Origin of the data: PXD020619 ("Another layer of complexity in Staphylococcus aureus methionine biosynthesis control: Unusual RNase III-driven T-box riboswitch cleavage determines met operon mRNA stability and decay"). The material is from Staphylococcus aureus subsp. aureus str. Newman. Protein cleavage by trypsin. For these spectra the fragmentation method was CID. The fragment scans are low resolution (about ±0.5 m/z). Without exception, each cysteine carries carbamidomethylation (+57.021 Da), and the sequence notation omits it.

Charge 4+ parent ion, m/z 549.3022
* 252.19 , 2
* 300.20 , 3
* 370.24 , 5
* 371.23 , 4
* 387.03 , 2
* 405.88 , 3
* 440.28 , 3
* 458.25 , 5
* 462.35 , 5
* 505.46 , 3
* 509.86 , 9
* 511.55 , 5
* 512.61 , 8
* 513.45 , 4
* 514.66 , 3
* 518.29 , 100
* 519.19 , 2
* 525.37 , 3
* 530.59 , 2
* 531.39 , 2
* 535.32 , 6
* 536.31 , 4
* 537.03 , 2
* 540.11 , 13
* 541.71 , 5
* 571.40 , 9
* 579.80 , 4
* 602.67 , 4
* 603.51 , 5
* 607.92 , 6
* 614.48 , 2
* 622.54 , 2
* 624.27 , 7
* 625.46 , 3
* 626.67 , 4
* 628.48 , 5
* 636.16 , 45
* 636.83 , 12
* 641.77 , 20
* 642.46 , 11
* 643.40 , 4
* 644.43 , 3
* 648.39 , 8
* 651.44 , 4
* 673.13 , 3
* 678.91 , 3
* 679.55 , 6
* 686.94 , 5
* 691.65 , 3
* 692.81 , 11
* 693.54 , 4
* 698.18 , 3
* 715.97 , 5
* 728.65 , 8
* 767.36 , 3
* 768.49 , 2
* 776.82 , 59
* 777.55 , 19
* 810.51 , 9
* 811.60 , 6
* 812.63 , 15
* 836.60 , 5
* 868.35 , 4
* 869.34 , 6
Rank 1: TGIDALAPALGSVHGPYK(+8.01)GEPK(+8.01)
Match confidence: very high
Calculated monoisotopic mass: 2193.1765 Da | Precursor mass error: +1.5 ppm | Backbone bonds with an ion: 8 of 21 | Stretches of unproven order: T1-I3, D4-A5, G11-E20, P21-K22
Marked peaks: 252.19 y2; 458.25 b5; 518.29 y15³⁺; 571.40 b6; 636.16 y12²⁺; 641.77 y19³⁺; 642.46 b7; 643.40 b7 isotope; 692.81 y13²⁺ or y21-H2O³⁺; 728.65 y14²⁺; 776.82 y15²⁺; 810.51 b9; 811.60 b9 isotope; 812.63 y16²⁺